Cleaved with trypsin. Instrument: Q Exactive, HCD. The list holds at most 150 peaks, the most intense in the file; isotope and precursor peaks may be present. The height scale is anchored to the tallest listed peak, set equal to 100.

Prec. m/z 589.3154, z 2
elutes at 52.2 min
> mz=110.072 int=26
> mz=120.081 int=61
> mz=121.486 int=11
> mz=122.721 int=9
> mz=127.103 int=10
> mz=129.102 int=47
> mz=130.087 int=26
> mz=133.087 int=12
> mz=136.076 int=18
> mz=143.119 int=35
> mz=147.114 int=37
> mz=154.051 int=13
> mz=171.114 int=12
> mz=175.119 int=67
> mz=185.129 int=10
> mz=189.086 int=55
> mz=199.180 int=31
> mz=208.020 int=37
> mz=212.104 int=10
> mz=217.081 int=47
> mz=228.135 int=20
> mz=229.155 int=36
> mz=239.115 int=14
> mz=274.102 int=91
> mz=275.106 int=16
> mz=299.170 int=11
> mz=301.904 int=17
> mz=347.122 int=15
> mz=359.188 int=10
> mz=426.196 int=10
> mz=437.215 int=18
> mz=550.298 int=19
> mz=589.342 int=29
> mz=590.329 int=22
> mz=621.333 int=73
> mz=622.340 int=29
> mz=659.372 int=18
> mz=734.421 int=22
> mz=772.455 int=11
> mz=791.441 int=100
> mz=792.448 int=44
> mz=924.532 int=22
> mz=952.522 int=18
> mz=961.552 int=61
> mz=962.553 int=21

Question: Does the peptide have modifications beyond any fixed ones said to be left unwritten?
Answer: No, none to report.

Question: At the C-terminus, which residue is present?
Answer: R, that is, arginine.

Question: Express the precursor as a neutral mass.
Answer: Mass (neutral) 1176.616 Da, computed as (m/z − 1.00728) × 2.

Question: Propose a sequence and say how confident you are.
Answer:
#1 SEGLGIALFDR (99%)

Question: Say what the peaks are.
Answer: 175.119 is y1; 437.215 is y3; 550.298 is y4; 621.333 is y5; 734.421 is y6; 791.441 is y7; 961.552 is y9; 217.081 is b2; 274.102 is b3; 426.196 is b5-H2O; 189.086 is a2; 143.119 is int. GL-CO; 171.114 is int. GL; 185.129 is int. IA; 228.135 is int. GLG; 120.081 is F immonium; 275.106 is b3 iso1; 622.340 is y5 iso1; 792.448 is y7 iso1; 962.553 is y9 iso1

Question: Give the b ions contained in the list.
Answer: b2 and b3.

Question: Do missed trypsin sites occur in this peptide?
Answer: It has none.

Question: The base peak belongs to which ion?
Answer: What appears at m/z 791.441 is y7, namely the last 7 residues (GIALFDR), charge 1+.

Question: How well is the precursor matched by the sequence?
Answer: Using the theoretical m/z of 589.3142, one obtains an error of +2.0 ppm.